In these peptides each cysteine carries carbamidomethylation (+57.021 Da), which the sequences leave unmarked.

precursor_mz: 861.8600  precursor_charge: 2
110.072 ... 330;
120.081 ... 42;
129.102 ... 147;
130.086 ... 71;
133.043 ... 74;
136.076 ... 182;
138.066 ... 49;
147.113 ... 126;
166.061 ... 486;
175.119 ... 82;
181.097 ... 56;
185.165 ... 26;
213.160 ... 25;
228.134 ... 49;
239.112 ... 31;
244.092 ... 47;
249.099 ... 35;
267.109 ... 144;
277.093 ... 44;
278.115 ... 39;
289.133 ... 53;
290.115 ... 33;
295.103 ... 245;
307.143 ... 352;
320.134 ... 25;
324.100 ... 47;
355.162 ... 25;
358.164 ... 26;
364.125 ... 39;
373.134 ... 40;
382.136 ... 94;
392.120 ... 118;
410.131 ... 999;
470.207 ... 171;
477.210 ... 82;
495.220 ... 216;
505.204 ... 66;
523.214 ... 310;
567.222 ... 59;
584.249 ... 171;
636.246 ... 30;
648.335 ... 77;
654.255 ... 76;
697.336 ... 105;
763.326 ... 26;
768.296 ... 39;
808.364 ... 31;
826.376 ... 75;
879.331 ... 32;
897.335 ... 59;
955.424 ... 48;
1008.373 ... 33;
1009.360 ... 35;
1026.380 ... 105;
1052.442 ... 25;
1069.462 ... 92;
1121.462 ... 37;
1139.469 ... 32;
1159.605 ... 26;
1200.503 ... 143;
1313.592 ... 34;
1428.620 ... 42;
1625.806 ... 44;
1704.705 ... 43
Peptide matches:
#1 [Formyl]-HEDIMNEELNYCK (prob. 0.90)
PTMs: formylation on the N-terminus
Precursor error: +1.7 ppm
Bond coverage: 12 of 12
Neutral mass: 1721.705 Da
Residues the ladder does not order: none
Annotation: y1 at 147.113 | y2 at 307.143 | y3 at 470.207 | y4 at 584.249 | y5 at 697.336 | y6 at 826.376 | y7 at 955.424 | y8 at 1069.462 | y9 at 1200.503 | y10 at 1313.592 | y11 at 1428.620 | b1 at 166.061 | b2 at 295.103 | b3 at 410.131 | b4 at 523.214 | b5 at 654.255 | b6 at 768.296 | b7 at 897.335 | b8 at 1026.380 | b9 at 1139.469 | y1-H2O at 129.102 | y1-NH3 at 130.086 | y2-H2O at 289.133 | y2-NH3 at 290.115 | y4-NH3 at 567.222 | y6-H2O at 808.364 | y8-NH3 at 1052.442 | b2-H2O at 277.093 | b3-H2O at 392.120 | b4-H2O at 505.204 | b5-H2O at 636.246 | b7-H2O at 879.331 | b8-H2O at 1008.373 | b8-NH3 at 1009.360 | b9-H2O at 1121.462 | a1 at 138.066 | a2 at 267.109 | a3 at 382.136 | a4 at 495.220 | LN internal at 228.134 | NE internal at 244.092 | NY internal at 278.115 | YC internal at 324.100 | EDI internal at 358.164 | NEE internal at 373.134 | immonium H at 110.072 | immonium C(cam) at 133.043 | immonium Y at 136.076

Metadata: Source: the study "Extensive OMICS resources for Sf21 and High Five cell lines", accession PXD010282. Organisms in this study: Spodoptera frugiperda and Trichoplusia ni. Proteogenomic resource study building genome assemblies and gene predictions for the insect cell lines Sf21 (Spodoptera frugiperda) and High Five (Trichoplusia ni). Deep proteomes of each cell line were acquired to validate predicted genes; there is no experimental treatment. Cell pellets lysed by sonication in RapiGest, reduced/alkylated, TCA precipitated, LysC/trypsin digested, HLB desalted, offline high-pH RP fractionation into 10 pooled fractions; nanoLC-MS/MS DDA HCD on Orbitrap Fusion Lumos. Experimental condition: strain: Sf21; material: cells; extract: tryptic peptides, high pH reversed-phase prefractionated; method: MaxQuant Andromeda peak list, HCD FTMS. Proteins were digested with trypsin. Fragment m/z values are singly charged equivalents where a charge could be assigned, and as recorded otherwise.